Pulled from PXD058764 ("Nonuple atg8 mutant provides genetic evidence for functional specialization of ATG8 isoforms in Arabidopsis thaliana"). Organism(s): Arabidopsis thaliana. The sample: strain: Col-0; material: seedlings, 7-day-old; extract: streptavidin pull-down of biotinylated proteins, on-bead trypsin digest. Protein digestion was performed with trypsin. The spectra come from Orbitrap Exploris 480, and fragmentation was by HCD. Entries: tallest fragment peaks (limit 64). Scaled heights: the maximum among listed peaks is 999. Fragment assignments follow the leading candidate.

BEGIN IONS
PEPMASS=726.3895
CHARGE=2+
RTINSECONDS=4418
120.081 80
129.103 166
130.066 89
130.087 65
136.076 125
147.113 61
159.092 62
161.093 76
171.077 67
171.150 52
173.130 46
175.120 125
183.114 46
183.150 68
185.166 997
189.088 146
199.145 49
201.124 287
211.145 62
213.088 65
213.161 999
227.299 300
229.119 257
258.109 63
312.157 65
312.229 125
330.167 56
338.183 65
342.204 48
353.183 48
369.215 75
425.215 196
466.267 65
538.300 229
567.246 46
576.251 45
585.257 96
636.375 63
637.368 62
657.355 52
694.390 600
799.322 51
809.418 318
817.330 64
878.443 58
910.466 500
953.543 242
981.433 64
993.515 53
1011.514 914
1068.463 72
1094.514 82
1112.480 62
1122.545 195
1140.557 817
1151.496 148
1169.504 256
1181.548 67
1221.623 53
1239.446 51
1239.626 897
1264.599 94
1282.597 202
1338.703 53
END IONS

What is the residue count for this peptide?
Residues: 13.

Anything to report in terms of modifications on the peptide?
No.

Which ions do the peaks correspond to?
y1 +R (175.12); y2 +Y (338.18); y3 +S (425.22); y4 +I (538.30); y5 +V (637.37); y6 +G (694.39); y7 +D (809.42); y8 +T (910.47); y9 +T (1011.51); y10 +E (1140.56); y11 +V (1239.63); y12 +V (1338.70); b2 +LV (213.16); b3 +V (312.23); y10-H2O (1122.55); y11-H2O (1221.62); a2 (185.17); internal-VV-CO (171.15); internal-IS-CO (173.13); internal-IS-H2O (183.11); internal-VV (199.15); internal-IS (201.12); internal-VE (229.12); internal-VET-H2O (312.16); internal-VET (330.17); immonium Y (136.08)

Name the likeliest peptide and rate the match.
LVVETTDGVISYR (confidence 99%)

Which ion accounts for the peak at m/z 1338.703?
The identity of the m/z 1338.703 peak is y12: the last 12 residues (VVETTDGVISYR), charge 1+.